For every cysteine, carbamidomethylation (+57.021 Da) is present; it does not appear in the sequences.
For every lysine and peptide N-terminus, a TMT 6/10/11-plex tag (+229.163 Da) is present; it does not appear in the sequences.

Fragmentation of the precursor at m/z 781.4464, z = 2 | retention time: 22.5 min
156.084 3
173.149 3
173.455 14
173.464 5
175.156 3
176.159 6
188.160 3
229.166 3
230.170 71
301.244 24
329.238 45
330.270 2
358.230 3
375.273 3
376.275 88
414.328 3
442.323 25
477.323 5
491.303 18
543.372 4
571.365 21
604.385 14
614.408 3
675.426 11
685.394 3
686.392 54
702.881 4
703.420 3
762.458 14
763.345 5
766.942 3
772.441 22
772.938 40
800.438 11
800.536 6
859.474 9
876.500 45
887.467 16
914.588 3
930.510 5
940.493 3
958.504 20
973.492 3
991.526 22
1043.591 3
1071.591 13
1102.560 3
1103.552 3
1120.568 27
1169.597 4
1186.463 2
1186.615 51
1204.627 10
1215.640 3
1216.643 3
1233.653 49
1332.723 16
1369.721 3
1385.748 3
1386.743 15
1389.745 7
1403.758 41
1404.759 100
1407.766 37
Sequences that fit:
- VLEDNSALDK - 99%
Modified residues: only the fixed ones
Chemical formula: C62[13C]8H118N14[15N]2O23
Calculated monoisotopic mass: 1560.8765 Da
Intensity explained: 70%
Backbone bonds with an ion: 9 of 9
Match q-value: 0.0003
From protein: Dipeptidyl peptidase 4 (DPP4, P27487)
Location: 493-502
Species: Homo sapiens
Neutral mass: 1560.878 Da
Order not shown by the fragments: none
Peak identities: {"376.275": "y1", "491.303": "y2", "604.385": "y3", "675.426": "y4", "762.458": "y5", "876.500": "y6", "991.526": "y7", "1120.568": "y8", "1233.653": "y9", "329.238": "b1", "442.323": "b2", "571.365": "b3", "686.392": "b4", "800.438": "b5", "887.467": "b6", "958.504": "b7", "1071.591": "b8", "1186.615": "b9", "859.474": "y6-NH3", "1102.560": "y8-H2O", "1103.552": "y8-NH3", "1215.640": "y9-H2O", "940.493": "b7-H2O", "1169.597": "b9-NH3", "301.244": "a1", "414.328": "a2", "543.372": "a3", "930.510": "a7", "1043.591": "a8", "772.441": "parent-H2O^2", "772.938": "parent-NH3^2", "230.170": "tag ion", "1216.643": "y9-H2O iso1"}

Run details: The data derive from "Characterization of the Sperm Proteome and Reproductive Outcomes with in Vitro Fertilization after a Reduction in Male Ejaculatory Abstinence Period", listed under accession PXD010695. The sample was sourced from Homo sapiens. Digestion protease: trypsin. Spectra were acquired by HCD fragmentation; the instrument was Orbitrap Fusion.